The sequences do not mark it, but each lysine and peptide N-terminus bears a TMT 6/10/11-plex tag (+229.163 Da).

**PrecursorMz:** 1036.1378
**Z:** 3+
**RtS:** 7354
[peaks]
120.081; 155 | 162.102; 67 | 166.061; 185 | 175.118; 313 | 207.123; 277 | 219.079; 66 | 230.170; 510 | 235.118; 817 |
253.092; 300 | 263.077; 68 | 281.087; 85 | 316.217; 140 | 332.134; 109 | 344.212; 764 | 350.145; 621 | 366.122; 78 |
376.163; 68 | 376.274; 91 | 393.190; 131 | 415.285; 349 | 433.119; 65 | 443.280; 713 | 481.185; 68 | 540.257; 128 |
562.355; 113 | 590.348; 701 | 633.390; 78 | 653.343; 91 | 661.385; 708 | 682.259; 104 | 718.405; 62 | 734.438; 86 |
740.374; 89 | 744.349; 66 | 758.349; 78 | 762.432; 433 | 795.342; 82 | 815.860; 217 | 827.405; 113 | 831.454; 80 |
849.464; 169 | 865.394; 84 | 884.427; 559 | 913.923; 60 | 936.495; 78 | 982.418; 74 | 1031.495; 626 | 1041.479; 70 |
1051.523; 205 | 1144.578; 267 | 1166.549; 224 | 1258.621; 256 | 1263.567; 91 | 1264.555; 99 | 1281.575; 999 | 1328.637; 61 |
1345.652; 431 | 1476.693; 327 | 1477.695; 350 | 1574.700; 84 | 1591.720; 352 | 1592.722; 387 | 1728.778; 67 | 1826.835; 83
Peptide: NVFATSSDDDPHDMSNLFGSSLFSMR
Confidence: 0.99
Mods: only the fixed ones; Molecular formula: C130[13C]4H201N34[15N]O46S2; Calculated mass: 3105.4011 Da; Mass error: -3.1 ppm; Cleavages seen: 24 of 25; Protein match: Probable cytochrome P450 9f2 (Cyp9f2, Q9VG82); Protein positions: 105-130; Precursor neutral mass: 3105.392 Da; Order not shown by the fragments: S24-M25
Fragment annotation:
m/z 175.118: y1
m/z 393.190: y3
m/z 540.257: y4
m/z 653.343: y5
m/z 740.374: y6
m/z 827.405: y7
m/z 884.427: y8
m/z 1031.495: y9
m/z 1144.578: y10
m/z 1258.621: y11
m/z 1345.652: y12
m/z 1476.693: y13
m/z 1591.720: y14
m/z 1728.778: y15
m/z 344.212: b1
m/z 443.280: b2
m/z 590.348: b3
m/z 661.385: b4
m/z 762.432: b5
m/z 849.464: b6
m/z 936.495: b7
m/z 1051.523: b8
m/z 1166.549: b9
m/z 1281.575: b10
m/z 758.349: b12^2
m/z 815.860: b13^2
m/z 376.163: y3-NH3
m/z 1328.637: y12-NH3
m/z 1574.700: y14-NH3
m/z 831.454: b6-H2O
m/z 1263.567: b10-H2O
m/z 1264.555: b10-NH3
m/z 316.217: a1
m/z 415.285: a2
m/z 562.355: a3
m/z 633.390: a4
m/z 734.438: a5
m/z 207.123: PH-CO internal
m/z 219.079: MS internal
m/z 235.118: PH internal
m/z 253.092: HD internal
m/z 350.145: DPH internal
m/z 433.119: SDDD internal
m/z 481.185: PHDM internal
m/z 682.259: PHDMSN internal
m/z 120.081: imm. F
m/z 230.170: intact tag
m/z 1477.695: y13 isotope
m/z 1592.722: y14 isotope

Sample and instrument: Biological source: Drosophila melanogaster. Conditions of this sample: run type: fraction series; strain: w1118; material: thorax (skeletal muscle), male; mixed conditions: age 1 week and 8 weeks; fraction: 2. The protein sample was treated with trypsin for digestion. Fragmentation by HCD; spectra measured on Orbitrap Fusion.